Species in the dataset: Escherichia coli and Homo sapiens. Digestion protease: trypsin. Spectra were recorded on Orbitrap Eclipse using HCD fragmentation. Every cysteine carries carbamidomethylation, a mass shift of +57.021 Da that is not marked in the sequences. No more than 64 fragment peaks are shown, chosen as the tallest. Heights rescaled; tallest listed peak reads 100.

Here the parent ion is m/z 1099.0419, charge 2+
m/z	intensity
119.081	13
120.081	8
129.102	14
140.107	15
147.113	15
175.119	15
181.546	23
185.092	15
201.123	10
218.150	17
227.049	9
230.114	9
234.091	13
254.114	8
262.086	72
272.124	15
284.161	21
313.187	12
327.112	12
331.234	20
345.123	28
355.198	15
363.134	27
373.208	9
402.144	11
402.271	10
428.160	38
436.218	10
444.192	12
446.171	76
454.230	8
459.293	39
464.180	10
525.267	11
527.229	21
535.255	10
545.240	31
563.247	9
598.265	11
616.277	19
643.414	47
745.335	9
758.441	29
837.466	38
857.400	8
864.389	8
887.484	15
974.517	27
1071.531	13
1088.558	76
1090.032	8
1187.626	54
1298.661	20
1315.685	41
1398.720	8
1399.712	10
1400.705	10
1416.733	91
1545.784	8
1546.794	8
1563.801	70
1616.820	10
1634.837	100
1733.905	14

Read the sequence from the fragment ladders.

A precursor at m/z 1099.0419 with charge 2+ means a neutral mass of 2196.069 Da.

y ions, from the C-terminus, starting at water plus a proton (19.018):
y1 147.113: +128.095 = K
y2 218.150: +71.037 = A
y3 331.234: +113.084 = L/I
y4 402.271: +71.037 = A
y5 459.293: +57.022 = G
y? 643.414: +184.121 = perhaps A + L/I (order unknown)
y? 758.441: +115.027 = D
y? 887.484: +129.043 = E
y? 974.517: +87.033 = S
y? 1088.558: +114.041 = N
y? 1187.626: +99.068 = V
y? 1315.685: +128.059 = Q
y? 1416.733: +101.048 = T
y? 1563.801: +147.068 = F
y? 1634.837: +71.036 = A
y? 1733.905: +99.068 = V
Between the last y ion and the whole peptide (MH+): 463.17 = an open gap

b series, read from the N-terminus, beginning at a proton (1.007):
b2 262.086: +261.079 = perhaps C(+57.02) + T, or M(+15.99) + N (order unknown)
b3 363.134: +101.048 = T
b4 464.180: +101.046 = T
b5 563.247: +99.067 = V

Partial sequence: [261.079]TTVAFTQVNSED[184.121]GALAK. Each L may be isoleucine.

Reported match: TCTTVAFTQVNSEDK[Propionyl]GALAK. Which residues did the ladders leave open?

261.079: TC[Carbamidomethyl], 261.078 by calculation
184.121: K[Propionyl], 184.121 by calculation
Calculated mass 2196.073 Da; observed 2196.069 Da.

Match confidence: 0.90
Annotation: 120.081 F immonium; 129.102 y1-H2O; 147.113 y1; 201.123 y2-NH3; 218.150 y2; 230.114 internal TQ; 234.091 a2; 262.086 b2; 313.187 internal K[Propionyl]GA; 331.234 y3; 345.123 b3-H2O; 363.134 b3; 373.208 internal TTVA; 402.271 y4; 446.171 b4-H2O; 459.293 y5; 464.180 b4; 535.255 a5; 545.240 b5-H2O; 563.247 b5; 616.277 b6-H2O; 643.414 y6; 758.441 y7; 864.389 b8-H2O; 887.484 y8; 974.517 y9; 1071.531 y10-NH3; 1088.558 y10; 1090.032 prec-H2O²⁺; 1187.626 y11; 1298.661 y12-NH3; 1315.685 y12; 1398.720 y13-H2O; 1399.712 y13-NH3; 1400.705 y13-NH3 M+1; 1416.733 y13; 1545.784 y14-H2O; 1546.794 y14-H2O M+1; 1563.801 y14; 1616.820 y15-H2O; 1634.837 y15; 1733.905 y16